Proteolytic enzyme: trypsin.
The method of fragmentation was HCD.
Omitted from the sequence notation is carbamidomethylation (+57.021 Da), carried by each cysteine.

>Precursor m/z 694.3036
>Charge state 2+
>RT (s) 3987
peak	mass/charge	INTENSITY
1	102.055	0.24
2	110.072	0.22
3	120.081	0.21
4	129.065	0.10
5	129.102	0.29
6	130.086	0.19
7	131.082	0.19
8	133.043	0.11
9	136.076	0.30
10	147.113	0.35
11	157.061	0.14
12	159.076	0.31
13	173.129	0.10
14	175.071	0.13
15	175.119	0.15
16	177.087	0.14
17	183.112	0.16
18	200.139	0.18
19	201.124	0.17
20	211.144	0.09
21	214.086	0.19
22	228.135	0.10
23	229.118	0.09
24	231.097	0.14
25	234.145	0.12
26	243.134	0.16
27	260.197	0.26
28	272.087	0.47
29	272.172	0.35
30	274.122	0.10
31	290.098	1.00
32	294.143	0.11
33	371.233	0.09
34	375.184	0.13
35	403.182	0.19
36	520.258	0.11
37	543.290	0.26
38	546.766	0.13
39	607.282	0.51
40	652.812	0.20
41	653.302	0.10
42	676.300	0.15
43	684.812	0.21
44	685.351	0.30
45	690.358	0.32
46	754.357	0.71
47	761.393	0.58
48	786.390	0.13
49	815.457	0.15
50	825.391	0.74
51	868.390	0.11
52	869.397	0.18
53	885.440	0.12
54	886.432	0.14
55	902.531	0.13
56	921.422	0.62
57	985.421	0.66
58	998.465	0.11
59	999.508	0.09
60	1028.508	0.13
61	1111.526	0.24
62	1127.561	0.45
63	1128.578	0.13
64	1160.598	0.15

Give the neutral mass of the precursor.
Evaluating 2 × (m/z − 1.00728) gives 1386.593 Da.

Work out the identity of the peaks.
175.119 → y_1
272.172 → y_2
520.258 → y_4
607.282 → y_5
754.357 → y_6
825.391 → y_7
985.421 → y_8
175.071 → b_2
290.098 → b_3
403.182 → b_4
543.290 → y_5-64
690.358 → y_6-64
761.393 → y_7-64
921.422 → y_8-64
157.061 → b_2-18
272.087 → b_3-18
120.081 → F immonium
133.043 → C(cam) immonium

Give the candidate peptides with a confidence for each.
SSDLCAFSTM[Oxidation]PR
Certainty: secure, 99%

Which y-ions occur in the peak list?
y1, y2, y4, y5, y6, y7 and y8.

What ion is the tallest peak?
The ion observed at m/z 290.098 is b_3. It represents the first 3 residues (SSD), charge 1+.